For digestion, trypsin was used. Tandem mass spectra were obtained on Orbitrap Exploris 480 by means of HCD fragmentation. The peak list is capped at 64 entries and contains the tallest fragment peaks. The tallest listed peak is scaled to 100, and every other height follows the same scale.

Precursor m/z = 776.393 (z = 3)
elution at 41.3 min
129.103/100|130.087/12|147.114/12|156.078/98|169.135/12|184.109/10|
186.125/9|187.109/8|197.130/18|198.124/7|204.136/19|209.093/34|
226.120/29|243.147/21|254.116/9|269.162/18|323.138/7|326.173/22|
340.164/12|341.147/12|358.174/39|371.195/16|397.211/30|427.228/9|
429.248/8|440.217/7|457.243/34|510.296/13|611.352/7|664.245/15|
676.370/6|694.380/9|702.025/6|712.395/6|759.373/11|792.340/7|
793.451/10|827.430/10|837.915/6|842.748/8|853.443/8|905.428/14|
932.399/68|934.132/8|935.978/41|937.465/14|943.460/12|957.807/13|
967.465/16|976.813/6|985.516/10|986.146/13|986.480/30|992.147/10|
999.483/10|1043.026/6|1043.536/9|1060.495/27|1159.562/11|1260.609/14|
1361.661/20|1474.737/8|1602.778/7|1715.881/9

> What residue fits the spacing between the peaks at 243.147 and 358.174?
Observed difference: 115.027. Matching residue: aspartate (D). Residue mass: 115.027.

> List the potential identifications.
NKDVPVEALTTVKPYC[+57.0215]NEIH
Estimated probability: 99%

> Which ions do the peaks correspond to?
156.078 is y1; 169.135 is internal VP-CO; 197.130 is internal VP; 226.120 is b2-NH3; 243.147 is b2; 269.162 is y2; 326.173 is internal PVE; 340.164 is b3-H2O; 341.147 is b3-NH3; 358.174 is b3; 397.211 is internal PVEA; 427.228 is b8 2+; 429.248 is a4; 440.217 is b4-NH3; 457.243 is b4; 510.296 is internal PVEAL; 664.245 is internal PYC[+57.0215]NE; 837.915 is y14 2+; 853.443 is b8; 932.399 is y7; 935.978 is y16 2+; 985.516 is y17 2+; 1043.026 is y18 2+; 1043.536 is y18 2+ iso1; 1060.495 is y8; 1159.562 is y9; 1260.609 is y10; 1361.661 is y11; 1474.737 is y12

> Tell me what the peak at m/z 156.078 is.
Peak at m/z 156.078, assigned y1: the last residue (H), charge 1+.

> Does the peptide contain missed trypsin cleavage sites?
It contains 1, located after K2.